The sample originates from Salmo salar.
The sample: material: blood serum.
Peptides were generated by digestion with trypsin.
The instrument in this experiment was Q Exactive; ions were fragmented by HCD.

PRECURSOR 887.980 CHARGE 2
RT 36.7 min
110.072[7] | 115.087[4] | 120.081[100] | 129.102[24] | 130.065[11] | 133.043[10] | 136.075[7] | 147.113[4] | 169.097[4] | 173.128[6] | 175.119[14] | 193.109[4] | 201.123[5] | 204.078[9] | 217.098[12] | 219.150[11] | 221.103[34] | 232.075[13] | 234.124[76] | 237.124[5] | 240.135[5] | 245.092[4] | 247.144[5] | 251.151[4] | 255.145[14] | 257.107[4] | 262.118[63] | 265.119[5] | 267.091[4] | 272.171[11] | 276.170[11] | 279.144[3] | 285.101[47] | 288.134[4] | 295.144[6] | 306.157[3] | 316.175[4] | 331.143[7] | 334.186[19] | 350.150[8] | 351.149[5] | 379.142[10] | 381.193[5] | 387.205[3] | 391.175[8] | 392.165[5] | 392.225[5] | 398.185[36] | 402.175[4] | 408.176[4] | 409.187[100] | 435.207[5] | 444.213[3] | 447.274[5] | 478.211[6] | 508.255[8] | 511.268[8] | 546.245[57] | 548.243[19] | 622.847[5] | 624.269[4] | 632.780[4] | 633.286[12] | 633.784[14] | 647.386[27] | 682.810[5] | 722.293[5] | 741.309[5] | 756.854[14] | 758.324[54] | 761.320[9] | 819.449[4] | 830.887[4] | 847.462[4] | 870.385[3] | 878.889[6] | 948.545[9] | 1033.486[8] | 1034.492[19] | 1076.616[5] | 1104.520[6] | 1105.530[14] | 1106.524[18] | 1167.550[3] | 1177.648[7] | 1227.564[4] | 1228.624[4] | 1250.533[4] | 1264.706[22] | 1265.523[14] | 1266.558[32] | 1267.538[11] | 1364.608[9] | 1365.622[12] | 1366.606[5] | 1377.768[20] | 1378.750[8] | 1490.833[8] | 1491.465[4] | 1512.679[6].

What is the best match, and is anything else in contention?
1. M[Oxidation]HLLSTQSTIPYVLR (prob. 99%)

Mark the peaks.
110.072 [imm(H)]; 136.075 [imm(Y)]; 175.119 [y1]; 221.103 [b2-CH4SO]; 257.107 [a2]; 267.091 [b2-H2O]; 285.101 [b2]; 334.186 [b3-CH4SO]; 398.185 [b3]; 447.274 [b4-CH4SO]; 508.255 [b9^2+]; 511.268 [b4]; 647.386 [y5]; 948.545 [y8]; 1076.616 [y9]; 1177.648 [y10]; 1264.706 [y11]; 1377.768 [y12]; 1490.833 [y13]
Likely also present: NFFVC[Carbamidomethyl]AFKPDGGC[Carbamidomethyl]PR, charge 2, m/z 886.40; its peaks: 262.118 [b2]; 272.171 [y2]; 409.187 [b3]; 546.245 [y5]; 758.324 [y7]; 1033.486 [y9]; 1104.520 [y10]